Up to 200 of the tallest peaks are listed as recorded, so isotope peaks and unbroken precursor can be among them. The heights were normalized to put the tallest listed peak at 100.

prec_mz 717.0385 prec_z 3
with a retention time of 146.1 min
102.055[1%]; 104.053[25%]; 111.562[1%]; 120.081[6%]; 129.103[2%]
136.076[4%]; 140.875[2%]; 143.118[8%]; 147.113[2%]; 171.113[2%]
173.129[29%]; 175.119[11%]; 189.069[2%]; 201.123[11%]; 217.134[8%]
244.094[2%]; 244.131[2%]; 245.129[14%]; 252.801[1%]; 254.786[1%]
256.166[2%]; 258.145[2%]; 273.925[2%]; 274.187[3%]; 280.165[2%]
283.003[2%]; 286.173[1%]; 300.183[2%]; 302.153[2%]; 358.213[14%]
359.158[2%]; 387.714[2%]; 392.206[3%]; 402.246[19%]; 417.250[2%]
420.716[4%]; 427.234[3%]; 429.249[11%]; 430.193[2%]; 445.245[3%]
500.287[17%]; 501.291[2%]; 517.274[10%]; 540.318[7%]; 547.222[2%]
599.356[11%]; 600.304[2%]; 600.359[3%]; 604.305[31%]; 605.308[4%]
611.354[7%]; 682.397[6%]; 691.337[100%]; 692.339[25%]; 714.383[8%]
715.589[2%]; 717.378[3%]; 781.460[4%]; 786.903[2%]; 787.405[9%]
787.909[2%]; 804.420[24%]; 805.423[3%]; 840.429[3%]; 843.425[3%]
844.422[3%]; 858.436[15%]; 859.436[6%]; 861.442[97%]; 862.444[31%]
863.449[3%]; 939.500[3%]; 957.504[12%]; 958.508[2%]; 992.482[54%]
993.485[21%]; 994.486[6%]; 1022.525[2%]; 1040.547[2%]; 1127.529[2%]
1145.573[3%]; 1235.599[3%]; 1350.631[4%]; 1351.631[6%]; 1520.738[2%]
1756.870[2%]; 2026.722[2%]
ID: SLPFLAAVDSGVMGISSDQVR
Certainty: firm, 99%
Modifications: none; Chemical formula: C93H153N25O31S; Explained intensity: 86%; Protein: Protein LEG1 homolog (LEG1, Q6P5S2); Species: Homo sapiens
Ion assignments: imm(M) = 104.053, imm(F) = 120.081, internal-AV-CO = 143.118, internal-AV = 171.113, a2 = 173.129, y1 = 175.119, internal-MG = 189.069, b2 = 201.123, internal-PF-CO = 217.134, internal-DQ = 244.094, internal-SGV = 244.131, internal-PF = 245.129, internal-LAA = 256.166, internal-GIS = 258.145, y2 = 274.187, b3-H2O = 280.165, internal-MGI = 302.153, internal-LPF = 358.213, internal-VDSG = 359.158, y3 = 402.246, a4 = 417.250, b4-H2O = 427.234, internal-PFLA = 429.249, internal-SDQV = 430.193, b4 = 445.245, internal-PFLAA = 500.287, internal-PFLAA M+1 = 501.291, y4 = 517.274, b5-H2O = 540.318, internal-PFLAAV = 599.356, internal-PFLAAV M+1 = 600.359, y5 = 604.305, y5 M+1 = 605.308, b6-H2O = 611.354, b7-H2O = 682.397, y6 = 691.337, y6 M+1 = 692.339, b8-H2O = 781.460, y7 = 804.420, y7 M+1 = 805.423, y8-H2O = 843.425, y8-NH3 = 844.422, y8 = 861.442, y8 M+1 = 862.444, y8 M+2 = 863.449, y9 = 992.482, y9 M+1 = 993.485, y9 M+2 = 994.486, y20-H2O 2+ = 1022.525, b11-H2O = 1040.547, y12 = 1235.599, y13 = 1350.631, y13 M+1 = 1351.631, y15 = 1520.738

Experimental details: The sample was prepared from Homo sapiens. Experimental condition: material: stimulated saliva; extract: LysC and trypsin digest; method: nano-LC C18 reversed phase, Q Exactive HF, top12 DDA HCD. The fragments were produced by HCD.